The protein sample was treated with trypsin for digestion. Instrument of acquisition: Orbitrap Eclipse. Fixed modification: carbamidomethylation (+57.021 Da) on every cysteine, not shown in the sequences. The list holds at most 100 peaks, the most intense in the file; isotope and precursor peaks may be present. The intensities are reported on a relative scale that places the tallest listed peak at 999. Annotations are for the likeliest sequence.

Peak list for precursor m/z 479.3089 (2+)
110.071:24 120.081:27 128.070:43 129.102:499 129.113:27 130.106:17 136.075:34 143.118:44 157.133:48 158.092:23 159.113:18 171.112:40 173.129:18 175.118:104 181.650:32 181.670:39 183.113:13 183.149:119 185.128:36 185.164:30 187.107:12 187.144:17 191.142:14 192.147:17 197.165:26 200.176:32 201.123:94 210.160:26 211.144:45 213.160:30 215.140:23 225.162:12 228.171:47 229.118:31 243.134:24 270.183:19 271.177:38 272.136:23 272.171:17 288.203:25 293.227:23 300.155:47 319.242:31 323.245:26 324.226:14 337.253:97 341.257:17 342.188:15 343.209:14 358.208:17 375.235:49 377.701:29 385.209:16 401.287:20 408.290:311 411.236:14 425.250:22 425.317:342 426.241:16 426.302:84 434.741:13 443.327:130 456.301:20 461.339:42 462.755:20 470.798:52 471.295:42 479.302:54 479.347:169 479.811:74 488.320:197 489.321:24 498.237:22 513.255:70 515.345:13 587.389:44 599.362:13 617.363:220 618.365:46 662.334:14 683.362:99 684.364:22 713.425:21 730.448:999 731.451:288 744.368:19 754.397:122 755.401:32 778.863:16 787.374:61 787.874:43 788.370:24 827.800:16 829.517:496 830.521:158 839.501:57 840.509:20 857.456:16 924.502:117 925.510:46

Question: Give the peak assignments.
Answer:
175.118,y(1)
288.203,y(2)
375.235,y(3)
488.320,y(4)
617.363,y(5)
730.448,y(6)
829.517,y(7)
228.171,b(2)
341.257,b(3)
158.092,y(1)-NH3
271.177,y(2)-NH3
358.208,y(3)-NH3
713.425,y(6)-NH3
210.160,b(2)-H2O
211.144,b(2)-NH3
323.245,b(3)-H2O
324.226,b(3)-NH3
200.176,a(2)
470.798,precursor-NH3 2+
173.129,int LS-CO
183.113,int LS-H2O
185.164,int VL-CO
201.123,int LS
213.160,int VL
215.140,int LE-CO
243.134,int LE
129.113,immonium R
471.295,precursor-NH3 2+ M+1
489.321,y(4) M+1
618.365,y(5) M+1
731.451,y(6) M+1
830.521,y(7) M+1

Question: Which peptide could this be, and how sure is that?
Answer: KVLELSLR
Certainty: 0.99

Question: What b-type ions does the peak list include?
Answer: b2 and b3.

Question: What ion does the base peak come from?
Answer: m/z 730.448 is identified as y(6), representing the last 6 residues (LELSLR), charge 1+.

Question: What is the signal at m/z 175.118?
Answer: m/z 175.118 is y(1): the last residue (R), charge 1+.